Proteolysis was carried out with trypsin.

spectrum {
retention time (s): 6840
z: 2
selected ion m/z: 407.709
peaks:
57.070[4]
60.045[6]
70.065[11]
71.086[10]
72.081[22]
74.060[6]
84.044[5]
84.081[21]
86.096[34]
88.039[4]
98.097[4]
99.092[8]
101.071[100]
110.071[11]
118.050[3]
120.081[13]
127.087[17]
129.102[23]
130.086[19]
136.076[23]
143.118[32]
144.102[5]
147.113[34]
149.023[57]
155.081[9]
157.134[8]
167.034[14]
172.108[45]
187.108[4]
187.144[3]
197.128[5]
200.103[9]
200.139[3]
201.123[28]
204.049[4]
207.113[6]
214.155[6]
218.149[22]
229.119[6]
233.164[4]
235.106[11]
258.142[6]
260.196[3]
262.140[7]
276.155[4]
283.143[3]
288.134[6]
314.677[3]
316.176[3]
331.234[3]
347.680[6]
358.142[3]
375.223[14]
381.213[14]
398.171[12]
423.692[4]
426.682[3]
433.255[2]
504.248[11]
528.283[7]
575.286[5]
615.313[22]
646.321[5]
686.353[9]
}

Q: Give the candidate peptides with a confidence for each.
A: [Carbamidomethyl]-AASFYAK, probability 90%

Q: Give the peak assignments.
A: 101.071 a1, 172.108 a2, 147.113 y1, 201.123 y2-NH3, 129.102 y1-H2O, 136.076 immonium Y, 615.313 y5, 218.149 y2, 84.081 immonium K-NH3, 130.086 y1-NH3, 381.213 y3, 120.081 immonium F, 398.171 int(SFY), 235.106 int(SF), 200.103 b2, 686.353 y6, 528.283 y4, 60.045 immonium S, 207.113 int(SF-CO), 200.139 y2-H2O